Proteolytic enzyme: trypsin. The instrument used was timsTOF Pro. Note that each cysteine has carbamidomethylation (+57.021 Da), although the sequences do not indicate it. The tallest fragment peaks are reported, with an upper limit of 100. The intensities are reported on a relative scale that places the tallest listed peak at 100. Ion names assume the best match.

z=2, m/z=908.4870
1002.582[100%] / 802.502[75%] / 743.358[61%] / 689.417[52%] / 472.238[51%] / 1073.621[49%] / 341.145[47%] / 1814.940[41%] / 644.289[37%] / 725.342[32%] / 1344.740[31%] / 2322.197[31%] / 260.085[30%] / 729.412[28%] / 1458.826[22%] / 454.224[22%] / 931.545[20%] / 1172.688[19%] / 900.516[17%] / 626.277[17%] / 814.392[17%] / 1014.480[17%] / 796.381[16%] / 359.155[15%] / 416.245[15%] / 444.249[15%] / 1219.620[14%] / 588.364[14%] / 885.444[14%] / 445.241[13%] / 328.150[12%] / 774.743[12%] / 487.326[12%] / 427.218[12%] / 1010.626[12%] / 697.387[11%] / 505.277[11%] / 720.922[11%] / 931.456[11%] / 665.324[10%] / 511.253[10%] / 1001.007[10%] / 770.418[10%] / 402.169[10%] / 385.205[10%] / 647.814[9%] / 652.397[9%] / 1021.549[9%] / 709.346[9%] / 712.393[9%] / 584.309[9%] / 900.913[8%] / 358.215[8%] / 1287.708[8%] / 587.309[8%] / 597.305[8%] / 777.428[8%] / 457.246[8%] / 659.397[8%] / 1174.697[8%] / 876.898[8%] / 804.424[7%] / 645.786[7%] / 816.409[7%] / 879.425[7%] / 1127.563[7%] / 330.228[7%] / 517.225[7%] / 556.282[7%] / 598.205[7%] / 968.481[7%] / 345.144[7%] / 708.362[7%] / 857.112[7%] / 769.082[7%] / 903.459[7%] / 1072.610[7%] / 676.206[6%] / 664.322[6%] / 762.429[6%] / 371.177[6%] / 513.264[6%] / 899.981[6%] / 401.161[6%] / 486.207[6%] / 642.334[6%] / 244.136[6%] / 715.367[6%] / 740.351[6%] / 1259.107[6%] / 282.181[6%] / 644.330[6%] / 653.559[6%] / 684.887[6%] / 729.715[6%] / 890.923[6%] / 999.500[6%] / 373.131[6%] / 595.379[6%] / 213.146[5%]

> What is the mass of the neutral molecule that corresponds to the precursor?
By the relation M = (m/z − 1.00728) × 2, M is 1814.959 Da.

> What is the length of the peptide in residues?
Length: 18 residues.

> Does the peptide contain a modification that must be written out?
The answer is no.

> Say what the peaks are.
1002.582: y9 | 802.502: y7 | 743.358: b8 | 689.417: y6 | 472.238: b5 | 1073.621: y10 | 341.145: b4-H2O | 644.289: b7 | 725.342: b8-H2O | 1344.740: y13 | 260.085: b3 | 729.412: y14++ | 454.224: b5-H2O | 931.545: y8 | 1172.688: y11 | 626.277: b7-H2O | 814.392: b9 | 1014.480: b11 | 796.381: b9-H2O | 359.155: b4 | 588.364: y5 | 885.444: b10 | 487.326: y4 | 511.253: b6-H2O | 385.205: int VLGD | 1287.708: y12 | 1127.563: b12 | 899.981: precursor-NH3++

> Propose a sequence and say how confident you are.
DGSVLGDVAAEITTNLLK (confident, 99%)

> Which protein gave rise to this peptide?
Platelet-derived growth factor receptor alpha (A0A8C1X4P2, Cyprinus carpio), residues 720 to 737; it is shared, with other genes numbering 13.

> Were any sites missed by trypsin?
Zero.